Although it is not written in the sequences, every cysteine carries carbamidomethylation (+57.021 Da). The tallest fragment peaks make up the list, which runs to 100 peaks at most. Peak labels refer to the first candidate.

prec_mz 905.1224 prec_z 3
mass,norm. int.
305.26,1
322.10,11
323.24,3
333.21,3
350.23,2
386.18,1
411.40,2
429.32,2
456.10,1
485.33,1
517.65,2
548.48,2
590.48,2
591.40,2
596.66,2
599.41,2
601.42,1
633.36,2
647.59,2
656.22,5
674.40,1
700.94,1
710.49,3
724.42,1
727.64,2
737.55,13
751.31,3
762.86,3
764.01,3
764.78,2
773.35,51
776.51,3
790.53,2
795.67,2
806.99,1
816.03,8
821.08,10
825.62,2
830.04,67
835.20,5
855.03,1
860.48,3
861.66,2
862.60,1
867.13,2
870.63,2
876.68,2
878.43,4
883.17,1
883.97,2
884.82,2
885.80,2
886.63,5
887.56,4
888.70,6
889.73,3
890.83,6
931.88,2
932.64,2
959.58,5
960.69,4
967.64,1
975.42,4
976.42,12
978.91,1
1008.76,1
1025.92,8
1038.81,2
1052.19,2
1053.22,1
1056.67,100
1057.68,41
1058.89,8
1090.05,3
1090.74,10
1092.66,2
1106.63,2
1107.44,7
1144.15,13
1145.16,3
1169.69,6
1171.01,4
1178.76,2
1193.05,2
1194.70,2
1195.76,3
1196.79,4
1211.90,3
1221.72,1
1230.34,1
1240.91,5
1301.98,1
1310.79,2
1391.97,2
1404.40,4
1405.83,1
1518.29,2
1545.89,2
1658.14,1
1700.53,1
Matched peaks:
m/z 591.40: y5
m/z 737.55: b12++
m/z 773.35: b13++
m/z 1056.67: y10
m/z 1057.68: y10 13C
m/z 1169.69: y11
Candidate: GLEDCRLDHTLYALPGPTIEDLSK
Conf.: strong
Runners-up: n/a
Monoisotopic mass: 2712.3429 Da
Error: +0.9 ppm
Backbone bonds with an ion: 4 of 23
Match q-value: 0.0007
Taxon: Mus musculus
Neutral mass: 2712.345 Da
Residues the ladder does not order: G1-Y12, P15-I19, E20-K24

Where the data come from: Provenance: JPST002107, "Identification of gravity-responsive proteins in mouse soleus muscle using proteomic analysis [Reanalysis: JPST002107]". Sample organism: Mus musculus. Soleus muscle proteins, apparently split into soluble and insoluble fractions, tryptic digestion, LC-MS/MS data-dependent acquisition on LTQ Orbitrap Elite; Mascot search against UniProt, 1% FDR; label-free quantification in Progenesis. The sample: strain: C57BL/6J; material: soleus muscle; treatment: spaceflight. The protein sample was treated with trypsin for digestion. Which instrument? LTQ Orbitrap Elite. MS2 resolution: low (0.5 m/z tolerance).